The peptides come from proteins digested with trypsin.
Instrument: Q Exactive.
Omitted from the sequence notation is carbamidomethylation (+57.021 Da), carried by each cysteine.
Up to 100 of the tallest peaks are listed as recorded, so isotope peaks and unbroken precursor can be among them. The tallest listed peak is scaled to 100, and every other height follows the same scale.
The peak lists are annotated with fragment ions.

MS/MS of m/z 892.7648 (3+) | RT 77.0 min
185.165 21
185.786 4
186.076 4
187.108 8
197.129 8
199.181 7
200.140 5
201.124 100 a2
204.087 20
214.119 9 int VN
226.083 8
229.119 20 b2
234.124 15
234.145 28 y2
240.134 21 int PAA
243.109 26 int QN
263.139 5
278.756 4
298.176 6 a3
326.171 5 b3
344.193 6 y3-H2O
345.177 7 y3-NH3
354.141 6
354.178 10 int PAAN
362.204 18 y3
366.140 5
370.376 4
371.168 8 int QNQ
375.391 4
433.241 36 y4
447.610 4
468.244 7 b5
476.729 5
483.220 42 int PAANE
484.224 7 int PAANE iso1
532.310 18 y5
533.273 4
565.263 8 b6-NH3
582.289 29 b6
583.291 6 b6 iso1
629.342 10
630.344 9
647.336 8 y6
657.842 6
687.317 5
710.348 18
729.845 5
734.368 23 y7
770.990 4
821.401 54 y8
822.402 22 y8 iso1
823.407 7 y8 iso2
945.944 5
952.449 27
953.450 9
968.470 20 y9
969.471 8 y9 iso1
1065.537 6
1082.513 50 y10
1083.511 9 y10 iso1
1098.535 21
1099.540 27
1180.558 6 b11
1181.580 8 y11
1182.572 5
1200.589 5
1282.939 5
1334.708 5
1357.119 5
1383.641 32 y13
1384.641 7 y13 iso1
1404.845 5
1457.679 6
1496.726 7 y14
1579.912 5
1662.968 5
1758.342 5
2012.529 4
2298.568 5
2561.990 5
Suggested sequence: DIPAANEVQNQISDVNFSSDVAQSK
ID confidence: secure, 99%
PTMs: none | Molecular formula: C112H178N32O44 | Calculated monoisotopic mass: 2675.2675 Da | Precursor mass error: +1.9 ppm | Share of listed intensity explained: 65% | Bond coverage: 16 of 24 | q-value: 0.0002 | Residues whose order the peaks leave open: D1-I2, E7-Q11, S13-D14, S24-K25